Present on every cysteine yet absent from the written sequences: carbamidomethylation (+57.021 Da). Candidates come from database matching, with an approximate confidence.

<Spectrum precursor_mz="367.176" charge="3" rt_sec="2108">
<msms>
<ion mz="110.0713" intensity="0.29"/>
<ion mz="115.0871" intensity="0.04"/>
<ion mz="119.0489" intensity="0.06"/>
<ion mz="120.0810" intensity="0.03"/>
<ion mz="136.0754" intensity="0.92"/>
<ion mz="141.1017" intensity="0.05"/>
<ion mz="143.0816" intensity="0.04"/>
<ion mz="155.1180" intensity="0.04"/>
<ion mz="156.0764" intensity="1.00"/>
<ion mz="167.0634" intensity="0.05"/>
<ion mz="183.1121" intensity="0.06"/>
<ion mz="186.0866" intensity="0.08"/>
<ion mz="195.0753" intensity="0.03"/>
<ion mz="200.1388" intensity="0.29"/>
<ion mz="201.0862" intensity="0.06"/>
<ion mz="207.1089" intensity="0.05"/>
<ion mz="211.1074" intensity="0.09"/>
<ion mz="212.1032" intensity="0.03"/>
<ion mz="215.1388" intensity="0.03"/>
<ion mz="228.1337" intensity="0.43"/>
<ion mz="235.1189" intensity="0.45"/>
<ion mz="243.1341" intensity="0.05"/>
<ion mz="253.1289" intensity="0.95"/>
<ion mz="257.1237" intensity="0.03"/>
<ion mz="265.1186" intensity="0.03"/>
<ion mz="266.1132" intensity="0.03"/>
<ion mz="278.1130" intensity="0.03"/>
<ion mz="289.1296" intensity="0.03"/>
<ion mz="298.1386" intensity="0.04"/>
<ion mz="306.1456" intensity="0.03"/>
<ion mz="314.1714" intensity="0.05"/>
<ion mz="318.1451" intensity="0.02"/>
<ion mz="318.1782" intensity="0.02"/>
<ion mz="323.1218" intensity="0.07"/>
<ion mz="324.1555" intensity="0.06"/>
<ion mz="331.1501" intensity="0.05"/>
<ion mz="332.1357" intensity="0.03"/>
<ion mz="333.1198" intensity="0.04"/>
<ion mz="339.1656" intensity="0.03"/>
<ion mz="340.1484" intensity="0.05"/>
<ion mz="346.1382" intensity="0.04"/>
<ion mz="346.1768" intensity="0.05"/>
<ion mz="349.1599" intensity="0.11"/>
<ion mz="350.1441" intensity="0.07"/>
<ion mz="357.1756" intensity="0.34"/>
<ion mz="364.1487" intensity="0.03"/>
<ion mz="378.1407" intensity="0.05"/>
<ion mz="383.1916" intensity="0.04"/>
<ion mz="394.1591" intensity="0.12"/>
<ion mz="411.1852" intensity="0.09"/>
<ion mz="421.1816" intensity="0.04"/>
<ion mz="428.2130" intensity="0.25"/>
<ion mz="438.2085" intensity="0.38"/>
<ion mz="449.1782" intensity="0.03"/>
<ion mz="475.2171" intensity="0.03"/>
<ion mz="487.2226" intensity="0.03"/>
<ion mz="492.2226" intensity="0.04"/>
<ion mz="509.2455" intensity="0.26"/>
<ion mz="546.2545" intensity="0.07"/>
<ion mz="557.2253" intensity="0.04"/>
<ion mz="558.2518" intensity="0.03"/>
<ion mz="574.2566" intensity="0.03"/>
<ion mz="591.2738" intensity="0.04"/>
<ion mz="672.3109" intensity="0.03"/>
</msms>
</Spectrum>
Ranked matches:
1. NLEAYAANPH - 99%
Molecular formula: C48H70N14O16
Theoretical neutral mass: 1098.5094 Da
Share of listed intensity explained: 83%
From protein: Suppressor of SWI4 1 homolog (PPAN, Q9NQ55)
Residues: 21-30
Species: Homo sapiens
Order not shown by the fragments: N1-L2, A7-N8
What each peak is:
mz,ion
110.0713,immonium H
115.0871,int AA-CO
136.0754,immonium Y
143.0816,int AA
156.0764,y1
186.0866,int AN
200.1388,a2
201.0862,int EA
211.1074,b2-NH3
212.1032,int NP
215.1388,int LE-CO
228.1337,b2
235.1189,y2-H2O
243.1341,int LE
253.1289,y2
257.1237,int AAN
306.1456,int AYA
314.1714,int LEA
339.1656,b3-H2O
340.1484,b3-NH3
346.1382,int EAY-H2O
349.1599,y3-H2O
350.1441,y3-NH3
357.1756,b3
364.1487,int EAY
411.1852,b4-NH3
421.1816,y4-NH3
428.2130,b4
438.2085,y4
492.2226,y5-NH3
509.2455,y5
591.2738,b5
672.3109,y6

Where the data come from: Species of origin: Homo sapiens. Tandem mass spectra were obtained by HCD.